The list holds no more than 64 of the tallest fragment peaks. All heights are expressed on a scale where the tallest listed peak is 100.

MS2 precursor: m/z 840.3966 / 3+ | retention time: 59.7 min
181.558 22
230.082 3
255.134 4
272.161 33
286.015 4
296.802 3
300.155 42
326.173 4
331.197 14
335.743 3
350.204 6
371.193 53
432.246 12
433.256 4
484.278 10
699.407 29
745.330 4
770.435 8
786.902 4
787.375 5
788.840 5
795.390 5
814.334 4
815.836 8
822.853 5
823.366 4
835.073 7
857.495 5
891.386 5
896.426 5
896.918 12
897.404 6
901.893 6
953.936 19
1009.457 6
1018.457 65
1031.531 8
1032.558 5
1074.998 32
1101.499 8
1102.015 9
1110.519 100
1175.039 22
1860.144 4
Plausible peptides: {"[Carbamidomethyl]-LEAIEDDSGRETDSSSAPAVTPSK": 0.80, "LE[Carbamidomethyl]AIEDDSGRETDSSSAPAVTPSK": 0.05, "something else": 0.15}
These differ only in where the modification sits.
Neutral mass: 2518.168 Da
Peak annotations (best match): 272.161: a2 | 300.155: b2 | 331.197: y3 | 350.204: y7++ | 371.193: b3 | 432.246: y4 | 484.278: b4 | 699.407: y7 | 770.435: y8 | 795.390: y16++ | 822.853: b15-H2O++ | 896.426: y18++ | 901.893: b17-H2O++ | 953.936: y19++ | 1009.457: y20-H2O++ | 1018.457: y20++ | 1031.531: y11 | 1074.998: y21++ | 1101.499: y22-H2O++ | 1102.015: y22-NH3++ | 1110.519: y22++ | 1175.039: y23++

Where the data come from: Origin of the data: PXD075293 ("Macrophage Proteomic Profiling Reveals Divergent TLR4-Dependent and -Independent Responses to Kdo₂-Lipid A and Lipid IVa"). Taxon: Mus musculus. Recorded for this sample: strain: immortalized bone-marrow-derived macrophages (iBMDM); material: cells; genotype: wild type; treatment: Pam3CSK4 priming then transfected Kdo2-lipid A (double stimulation); time: 6 h priming then 24 h transfection. Protease: trypsin. MS/MS on LTQ Orbitrap Elite, fragmentation by HCD.